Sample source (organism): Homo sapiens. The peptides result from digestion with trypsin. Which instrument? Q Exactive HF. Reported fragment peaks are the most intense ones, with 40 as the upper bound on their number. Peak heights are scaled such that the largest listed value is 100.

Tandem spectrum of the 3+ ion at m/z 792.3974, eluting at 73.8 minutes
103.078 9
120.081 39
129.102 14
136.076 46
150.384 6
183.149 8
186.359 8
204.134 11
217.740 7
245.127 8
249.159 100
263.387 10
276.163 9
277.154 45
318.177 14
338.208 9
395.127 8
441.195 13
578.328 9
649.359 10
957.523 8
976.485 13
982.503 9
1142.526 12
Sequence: YIFPLDDKAAVC(cam)GFEAFINGK - 90%
Modified residues: carbamidomethylation on C12
Formula: C111H163N25O31S
Explained intensity: 81%
Cleavages seen: 8 of 20
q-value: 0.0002
Organism: Homo sapiens
Neutral mass: 2374.170 Da
Annotation:
imm F	120.081
y1-H2O	129.102
imm Y	136.076
y2	204.134
int FP	245.127
a2	249.159
b2	277.154
y3	318.177
int PLDD	441.195
y5	578.328
y6	649.359
y18++	976.485
y9	982.503
y10	1142.526